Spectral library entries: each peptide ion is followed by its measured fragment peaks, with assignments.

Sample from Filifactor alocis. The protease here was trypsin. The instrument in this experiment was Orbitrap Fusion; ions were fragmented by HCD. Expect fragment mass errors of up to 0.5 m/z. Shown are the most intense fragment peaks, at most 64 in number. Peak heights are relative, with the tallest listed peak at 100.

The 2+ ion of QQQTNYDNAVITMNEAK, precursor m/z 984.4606
146.06 12
147.01 10
211.99 6
218.08 16 y2
239.14 17 b2-18
240.09 31 b2-17
257.10 27 b2
347.23 13 y3
367.05 9 b3-18
368.11 27 b3-17
385.18 8 b3
451.08 12
452.12 6
461.15 22 y4
468.12 6 b4-18
469.16 21 b4-17
523.25 8
566.09 7
583.22 14 b5-17
589.28 6
592.29 24 y5
693.26 97 y6
694.24 16 y6 13C
743.25 6
745.43 7 b6-18
746.26 23 b6-17
787.40 7
806.31 69 y7
807.33 18 y7 13C
844.07 12
847.48 10 y15-18(2+)
860.23 10 b7-18
861.25 6
873.38 6
905.34 24 y8
906.23 12 y8 13C
958.15 12
958.98 8
966.65 24
967.42 12
975.53 100 precursor-18(2+)
976.50 35
977.43 12
1011.34 10
1028.21 8
1029.32 13
1045.41 8 b9-18
1046.43 20 b9-17
1047.32 11 b9-17 13C
1090.45 29 y10
1091.45 15 y10 13C
1144.48 7 b10-18
1205.43 41 y11
1206.49 22 y11 13C
1240.49 7
1257.44 12 b11-18
1368.49 25 y12
1369.52 23 y12 13C
1482.63 22 y13
1483.64 11 y13 13C
1583.54 19 y14
1584.59 14 y14 13C
1694.68 6 y15-17
1711.62 12 y15
ID confidence: confident, 99%

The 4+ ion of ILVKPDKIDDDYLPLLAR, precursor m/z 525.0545
175.11 11 y1
183.18 5
199.17 16 a2
200.30 4
211.11 8
215.03 5
227.07 22 b2
228.14 12
229.01 3
246.10 6 y2
247.12 4
261.18 4
271.88 5
285.19 47 y5(2+)
286.07 7
342.27 4
359.15 35 y3
360.30 5 y3 13C
371.15 3
397.37 3
419.78 5
459.25 4
463.05 4
472.18 25 y4
473.23 4 y4 13C
482.36 4
489.06 4
497.60 3
503.93 5
514.15 5
552.38 7 y5-17
569.35 100 y5
570.38 22 y5 13C
571.41 5
579.29 4
593.80 3
603.93 4
626.83 18 b11(2+)
627.56 5
638.10 6
680.25 4
683.57 3
690.97 4
694.43 20
695.38 4
699.73 5
708.36 13 b12(2+)
709.50 6
742.12 4
750.99 6
764.76 4
794.54 3 b7
849.20 3
879.54 4 a8
934.51 4
962.37 8
963.49 5
1022.42 3
1090.34 8
1137.45 4
1189.33 10
1190.46 4
1302.44 9
1303.56 4
ID confidence: confident, 99%